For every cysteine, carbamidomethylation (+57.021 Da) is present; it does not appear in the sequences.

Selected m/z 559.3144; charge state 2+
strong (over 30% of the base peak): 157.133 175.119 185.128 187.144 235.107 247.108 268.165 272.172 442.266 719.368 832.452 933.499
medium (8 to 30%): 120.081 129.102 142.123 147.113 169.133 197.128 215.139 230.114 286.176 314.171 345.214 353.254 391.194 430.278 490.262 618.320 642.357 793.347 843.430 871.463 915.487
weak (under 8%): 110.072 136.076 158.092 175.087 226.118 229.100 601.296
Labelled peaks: y1 +R 175.119; y3 +SE 391.194; y4 +V 490.262; y5 +Q 618.320; y6 +T 719.368; y7 +I 832.452; y8 +T 933.499; b2 +AL 185.128; b3 +T 286.176; y1-NH3 158.092; y5-NH3 601.296; y8-H2O 915.487; b3-H2O 268.165; a2 157.133; internal-LT-CO 187.144; internal-LT-H2O 197.128; internal-LT 215.139; internal-TQ 230.114; internal-ITQV 442.266
Proposed peptide: ALTITQVSER (99%)
Elemental formula: C47H84N14O17 | Intensity explained: 63% | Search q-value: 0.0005 | Observed mass: 1116.614 Da

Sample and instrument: The study covers Spodoptera frugiperda and Trichoplusia ni. Sample details: strain: Sf21; material: cells; extract: tryptic peptides, high pH reversed-phase prefractionated; method: MaxQuant Andromeda peak list, HCD FTMS. Digestion protease: trypsin. Processing: isotope clusters collapsed and converted to charge 1; other peaks left as measured.